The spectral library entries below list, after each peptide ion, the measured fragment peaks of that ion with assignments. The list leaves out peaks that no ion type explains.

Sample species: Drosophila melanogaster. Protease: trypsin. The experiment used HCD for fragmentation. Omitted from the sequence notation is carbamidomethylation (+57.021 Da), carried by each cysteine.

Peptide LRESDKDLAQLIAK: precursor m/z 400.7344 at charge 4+
101.072   262 (imm Q), 129.103   999 (y1-H2O), 130.087   394 (y1-NH3), 147.113   782 (y1), 200.140   208 (y2-H2O), 201.124   268 (y2-NH3), 218.151   936 (y2), 331.236   483 (y3)
413.708   198 (b7-H2O 2+), 422.714   269 (b7 2+), 444.320   402 (y4), 479.255   360 (b8 2+), 555.355   245 (y5-NH3), 601.296   311 (b5), 844.421   258 (b7)
Probability correct: 99%

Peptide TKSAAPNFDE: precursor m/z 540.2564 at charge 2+
102.056   190 (imm E), 120.082   999 (imm F), 130.051   328 (y1-H2O), 148.061   698 (y1), 212.104   694 (internal PN), 212.140   116 (b2-H2O), 230.151   319 (b2), 235.109   118 (internal FD-CO)
245.078   297 (y2-H2O), 262.120   139 (internal NF), 263.088   714 (y2), 263.104   319 (internal FD), 358.210   117 (internal KSAA), 359.172   304 (internal PNF), 388.220   201 (b4), 441.247   254 (b5-H2O)
459.258   780 (b5), 474.200   689 (internal PNFD), 621.254   588 (y5), 670.355   561 (b7), 692.291   145 (y6), 817.422   105 (b8), 932.452   159 (b9)
Probability correct: 99%